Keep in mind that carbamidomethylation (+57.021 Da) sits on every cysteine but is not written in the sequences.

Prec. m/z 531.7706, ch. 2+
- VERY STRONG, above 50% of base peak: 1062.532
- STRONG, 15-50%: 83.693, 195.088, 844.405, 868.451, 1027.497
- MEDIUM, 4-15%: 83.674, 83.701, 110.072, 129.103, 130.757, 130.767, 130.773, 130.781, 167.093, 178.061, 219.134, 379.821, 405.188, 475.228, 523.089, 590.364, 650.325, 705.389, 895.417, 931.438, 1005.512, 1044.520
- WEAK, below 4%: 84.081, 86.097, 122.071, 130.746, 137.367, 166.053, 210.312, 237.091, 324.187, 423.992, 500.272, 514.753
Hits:
1. GHYDRSKSL: 0.99
PTMs: none
Elemental formula: C45H71N15O15
Calculated mass: 1061.5254 Da
Error: +1.2 ppm
Share of listed intensity explained: 63%
Backbone bonds with an ion: 6 of 8
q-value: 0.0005
Measured neutral mass: 1061.527 Da
Order not fixed by the main ion series: R5-K7
Matched peaks: 219.134: y2 +SL; 590.364: y5 +RSK; 705.389: y6 +D; 868.451: y7 +Y; 1005.512: y8 +H; 195.088: b2 +GH; 237.091: b4^2 +YD; 844.405: b7 +RSK; 931.438: b8 +S; 167.093: a2; 1062.532: precursor; 84.081: imm K-NH3; 86.097: imm L/I; 110.072: imm H

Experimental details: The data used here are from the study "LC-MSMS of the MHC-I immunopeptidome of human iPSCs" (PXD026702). The sample is from Homo sapiens. Prep note: protease digestion skipped. The mass spectrometer was Q Exactive HF.